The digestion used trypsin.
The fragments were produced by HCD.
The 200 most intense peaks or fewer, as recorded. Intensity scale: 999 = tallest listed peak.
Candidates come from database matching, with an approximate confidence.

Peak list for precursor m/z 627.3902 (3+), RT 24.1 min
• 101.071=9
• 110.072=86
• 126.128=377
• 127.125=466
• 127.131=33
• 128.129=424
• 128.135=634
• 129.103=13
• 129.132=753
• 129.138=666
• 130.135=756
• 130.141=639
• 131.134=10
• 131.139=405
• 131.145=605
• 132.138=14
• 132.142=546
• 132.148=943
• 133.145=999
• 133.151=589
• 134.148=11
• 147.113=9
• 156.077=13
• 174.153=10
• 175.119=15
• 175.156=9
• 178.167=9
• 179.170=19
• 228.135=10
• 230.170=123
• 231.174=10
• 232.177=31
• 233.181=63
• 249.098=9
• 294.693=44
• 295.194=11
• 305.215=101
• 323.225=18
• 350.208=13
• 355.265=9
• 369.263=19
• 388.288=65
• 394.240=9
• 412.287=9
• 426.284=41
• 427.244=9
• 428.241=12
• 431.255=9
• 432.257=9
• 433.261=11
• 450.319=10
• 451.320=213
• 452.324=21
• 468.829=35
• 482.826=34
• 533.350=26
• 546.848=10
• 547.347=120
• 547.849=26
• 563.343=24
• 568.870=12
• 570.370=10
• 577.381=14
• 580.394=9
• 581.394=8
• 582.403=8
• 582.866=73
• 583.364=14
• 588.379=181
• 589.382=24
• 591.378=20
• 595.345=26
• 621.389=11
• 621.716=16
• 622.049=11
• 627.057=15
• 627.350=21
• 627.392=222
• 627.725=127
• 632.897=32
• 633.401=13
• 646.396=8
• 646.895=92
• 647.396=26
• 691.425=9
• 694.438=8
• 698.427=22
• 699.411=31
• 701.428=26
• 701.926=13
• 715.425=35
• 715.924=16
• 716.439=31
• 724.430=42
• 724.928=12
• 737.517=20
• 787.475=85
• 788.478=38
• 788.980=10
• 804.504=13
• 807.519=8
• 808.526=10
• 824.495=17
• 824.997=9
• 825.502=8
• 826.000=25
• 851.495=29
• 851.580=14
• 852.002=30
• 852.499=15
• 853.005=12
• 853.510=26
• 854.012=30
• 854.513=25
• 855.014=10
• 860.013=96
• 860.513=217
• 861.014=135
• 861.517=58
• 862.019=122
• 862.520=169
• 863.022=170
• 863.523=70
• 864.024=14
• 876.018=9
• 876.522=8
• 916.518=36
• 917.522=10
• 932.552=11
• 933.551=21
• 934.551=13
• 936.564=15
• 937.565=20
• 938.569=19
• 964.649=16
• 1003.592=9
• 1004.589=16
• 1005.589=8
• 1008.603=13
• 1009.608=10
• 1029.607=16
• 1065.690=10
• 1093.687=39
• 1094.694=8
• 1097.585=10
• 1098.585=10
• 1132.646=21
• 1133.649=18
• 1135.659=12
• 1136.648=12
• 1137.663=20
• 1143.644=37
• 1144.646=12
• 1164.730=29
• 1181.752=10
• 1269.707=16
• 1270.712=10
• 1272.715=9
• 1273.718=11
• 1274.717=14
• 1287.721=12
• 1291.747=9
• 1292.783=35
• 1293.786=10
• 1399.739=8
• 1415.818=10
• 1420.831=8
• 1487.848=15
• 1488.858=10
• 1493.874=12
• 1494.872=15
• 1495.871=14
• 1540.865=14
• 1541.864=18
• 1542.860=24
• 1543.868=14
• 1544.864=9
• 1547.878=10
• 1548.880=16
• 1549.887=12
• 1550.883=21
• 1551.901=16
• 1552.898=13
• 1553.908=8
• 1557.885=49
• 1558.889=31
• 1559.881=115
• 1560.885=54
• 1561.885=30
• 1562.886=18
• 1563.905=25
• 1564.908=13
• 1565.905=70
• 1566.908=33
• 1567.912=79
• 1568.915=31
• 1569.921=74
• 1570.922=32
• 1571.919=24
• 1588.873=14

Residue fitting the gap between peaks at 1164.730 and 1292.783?
Gap 128.053: glutamine (Q), residue mass 128.059.

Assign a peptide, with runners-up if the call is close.
- [+304.2071]-K[+304.2071]NLEAQHK[+304.2071] (high, 99%)

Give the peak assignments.
Q immonium	101.071
H immonium	110.072
reporter	126.128
reporter	127.125
reporter	127.131
reporter	128.129
reporter	128.135
reporter	129.132
reporter	129.138
reporter	130.135
reporter	130.141
reporter	131.134
reporter	131.139
reporter	131.145
reporter	132.138
reporter	132.142
reporter	132.148
reporter	133.145
reporter	133.151
reporter	134.148
y2^2	294.693
y2^2+i	295.194
whole tag	305.215
y3-17^2	350.208
b1^2	369.263
y4^2	394.240
b2^2	426.284
y1	451.320
y1+i	452.324
b3^2	482.826
b4^2	547.347
b4^2+i	547.849
y2-18	570.370
b5^2	582.866
b5^2+i	583.364
y2	588.379
y2+i	589.382
prec-18^3	621.389
prec-17^3	621.716
prec-17^3+i	622.049
prec^3	627.392
prec^3+i	627.725
b6^2	646.895
b6^2+i	647.396
y3-18	698.427
y3-17	699.411
b7^2	715.425
b7^2+i	715.924
y3	716.439
b1	737.517
y4	787.475
y4+i	788.478
y5	916.518
y5+i	917.522
b3	964.649
y6	1029.607
a4	1065.690
b4	1093.687
b4+i	1094.694
y7	1143.644
y7+i	1144.646
b5	1164.730
b6	1292.783
b6+i	1293.786

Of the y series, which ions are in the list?
y1, y2, y3, y4, y5, y6 and y7.

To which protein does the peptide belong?
Septin-7 (SEPTIN7, Q16181, Homo sapiens), residues 388 to 395.